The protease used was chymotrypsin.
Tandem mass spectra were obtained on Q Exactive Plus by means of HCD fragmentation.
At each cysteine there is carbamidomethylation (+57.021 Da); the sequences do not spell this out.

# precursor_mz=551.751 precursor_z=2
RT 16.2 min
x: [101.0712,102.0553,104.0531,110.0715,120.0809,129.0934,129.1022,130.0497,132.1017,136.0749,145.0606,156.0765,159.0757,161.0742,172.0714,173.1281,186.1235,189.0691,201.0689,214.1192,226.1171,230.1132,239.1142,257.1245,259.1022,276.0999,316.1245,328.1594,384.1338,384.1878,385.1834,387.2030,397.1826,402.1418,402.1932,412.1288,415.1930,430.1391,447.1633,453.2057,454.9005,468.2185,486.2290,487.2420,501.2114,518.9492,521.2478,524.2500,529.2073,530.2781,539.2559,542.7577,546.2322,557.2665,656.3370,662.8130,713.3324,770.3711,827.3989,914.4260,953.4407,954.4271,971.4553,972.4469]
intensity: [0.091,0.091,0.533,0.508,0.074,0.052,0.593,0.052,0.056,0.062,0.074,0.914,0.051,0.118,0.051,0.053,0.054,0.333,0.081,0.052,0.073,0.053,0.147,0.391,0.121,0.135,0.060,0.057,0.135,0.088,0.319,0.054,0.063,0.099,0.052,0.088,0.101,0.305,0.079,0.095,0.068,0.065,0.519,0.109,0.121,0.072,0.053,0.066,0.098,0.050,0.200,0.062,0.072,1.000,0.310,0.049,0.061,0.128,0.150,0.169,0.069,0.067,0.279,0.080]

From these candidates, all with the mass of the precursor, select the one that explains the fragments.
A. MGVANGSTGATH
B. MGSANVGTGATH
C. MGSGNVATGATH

MGSGNVATGATH, labeled C. Series b and y, matched ions: 8 for A, 10 for B and 15 for C.

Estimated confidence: near certain
Labelled peaks:
  156.0765 y1
  257.1245 y2
  328.1594 y3
  385.1834 y4
  486.2290 y5
  557.2665 y6
  656.3370 y7
  770.3711 y8
  827.3989 y9
  914.4260 y10
  971.4553 y11
  189.0691 b2
  276.0999 b3
  447.1633 b5
  546.2322 b6
  239.1142 y2-H2O
  468.2185 y5-H2O
  539.2559 y6-H2O
  953.4407 y11-H2O
  954.4271 y11-NH3
  430.1391 b5-NH3
  529.2073 b6-NH3
  161.0742 a2
  145.0606 internal-GS
  159.0757 internal-TG
  172.0714 internal-GN
  186.1235 internal-NV-CO
  214.1192 internal-NV
  230.1132 internal-ATG
  259.1022 internal-SGN
  316.1245 internal-GSGN
  104.0531 imm. M
  110.0715 imm. H